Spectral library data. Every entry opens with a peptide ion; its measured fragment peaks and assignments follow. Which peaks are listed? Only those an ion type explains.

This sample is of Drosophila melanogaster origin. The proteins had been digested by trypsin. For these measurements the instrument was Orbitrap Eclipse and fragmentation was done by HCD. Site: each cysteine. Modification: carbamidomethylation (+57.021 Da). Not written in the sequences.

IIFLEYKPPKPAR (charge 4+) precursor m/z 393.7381
136.0756/9.4 "immonium Y"
175.1189/12.6 "y(1)"
199.1804/26.1 "a(2)"
227.1754/6.3 "b(2)"
323.2078/19.9 "KPP internal"
333.2081/37.5 "y(6)²⁺"
343.2082/23.3 "y(3)"
390.2027/5.0 "FLE internal"
397.2560/5.4 "y(7)²⁺"
534.3032/7.9 "y(9)-H2O²⁺"
543.3078/7.1 "y(9)²⁺"
568.3561/24.0 "y(5)"
599.8497/7.5 "y(10)²⁺"
648.3818/4.2 "y(6)-NH3"
665.4080/100.0 "y(6)"
793.5016/7.0 "y(7)"
P(correct): 0.99